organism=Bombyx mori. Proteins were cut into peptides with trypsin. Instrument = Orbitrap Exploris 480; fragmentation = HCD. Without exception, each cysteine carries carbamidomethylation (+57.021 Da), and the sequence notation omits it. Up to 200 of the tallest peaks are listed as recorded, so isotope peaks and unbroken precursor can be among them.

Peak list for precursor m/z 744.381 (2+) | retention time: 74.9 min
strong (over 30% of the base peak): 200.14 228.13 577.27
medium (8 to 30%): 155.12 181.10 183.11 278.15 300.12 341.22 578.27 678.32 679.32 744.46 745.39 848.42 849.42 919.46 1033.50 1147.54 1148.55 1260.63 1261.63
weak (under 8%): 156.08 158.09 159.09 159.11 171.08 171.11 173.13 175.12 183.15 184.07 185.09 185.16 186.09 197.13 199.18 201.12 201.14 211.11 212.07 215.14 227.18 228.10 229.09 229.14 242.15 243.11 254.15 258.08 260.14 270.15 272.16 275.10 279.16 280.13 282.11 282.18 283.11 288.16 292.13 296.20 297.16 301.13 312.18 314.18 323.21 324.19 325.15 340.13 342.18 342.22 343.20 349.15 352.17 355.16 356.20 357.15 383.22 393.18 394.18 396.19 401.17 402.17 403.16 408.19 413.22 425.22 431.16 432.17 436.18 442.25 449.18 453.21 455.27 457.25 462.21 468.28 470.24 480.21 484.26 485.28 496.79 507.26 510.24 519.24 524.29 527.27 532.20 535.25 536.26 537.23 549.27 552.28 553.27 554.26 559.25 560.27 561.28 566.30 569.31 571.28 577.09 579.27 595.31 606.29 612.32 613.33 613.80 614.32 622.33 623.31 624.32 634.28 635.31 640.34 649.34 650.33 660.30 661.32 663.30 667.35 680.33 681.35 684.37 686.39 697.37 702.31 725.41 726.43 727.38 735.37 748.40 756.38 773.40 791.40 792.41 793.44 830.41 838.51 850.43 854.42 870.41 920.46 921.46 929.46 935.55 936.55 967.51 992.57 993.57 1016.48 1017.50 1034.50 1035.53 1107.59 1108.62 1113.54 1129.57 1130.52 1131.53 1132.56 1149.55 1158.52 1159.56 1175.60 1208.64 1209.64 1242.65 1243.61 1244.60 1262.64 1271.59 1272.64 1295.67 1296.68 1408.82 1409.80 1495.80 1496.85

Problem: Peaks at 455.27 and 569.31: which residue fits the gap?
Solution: Gap: 114.04 | Match: asparagine (N) | Residue mass: 114.04

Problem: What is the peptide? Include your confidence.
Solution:
#1 NILNNAGITPSDMK (99%)

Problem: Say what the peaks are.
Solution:
ion	m/z
int NA-CO	158.09
int GI	171.11
int PS	185.09
int NA	186.09
int IT-H2O	197.13
int IL-CO	199.18
a2	200.14
a2 13C	201.14
b2-NH3	211.11
int IT	215.14
int IL	227.18
b2	228.13
int NN	229.09
b2 13C	229.14
int AGI	242.15
int NAG	243.11
y2-H2O	260.14
y2	278.15
y2 13C	279.16
int PSD	300.12
int PSD 13C	301.13
b3-H2O	323.21
b3-NH3	324.19
b3	341.22
int LNN	342.18
b3 13C	342.22
int AGIT	343.20
y3	393.18
y3 13C	394.18
int TPSD	401.17
int LNNA	413.22
int PSDM	431.16
b4	455.27
y4-H2O	462.21
y4	480.21
b5-NH3	552.28
y5-H2O	559.25
b5	569.31
y5	577.27
y5 13C	578.27
b6-NH3	623.31
b6-NH3 13C	624.32
b6	640.34
y6-H2O	660.30
y6	678.32
y6 13C	679.32
b7-NH3	680.33
prec-H2O^2	735.37
y7	791.40
y7 13C	792.41
y8-H2O	830.41
y8	848.42
y8 13C	849.42
y8 13C2	850.43
y9	919.46
y9 13C	920.46
y9 13C2	921.46
y10-NH3	1016.48
y10	1033.50
y10 13C	1034.50
y11-NH3	1130.52
y11-NH3 13C	1131.53
y11	1147.54
y11 13C	1148.55
y11 13C2	1149.55
y12-NH3	1243.61
y12	1260.63
y12 13C	1261.63
y12 13C2	1262.64
Likely also present: YQGTSVTSLSTDGPLIQTAHR, 3+, precursor 744.71. Ions: y1 175.12, b2 292.13, y2 312.18, b3 349.15, y3 383.22, y4 484.26, b5 537.23, y5 612.32, y6 725.41, y8 935.55, y9 992.57, y10 1107.59, y11 1208.64, y12 1295.67, y14 1495.80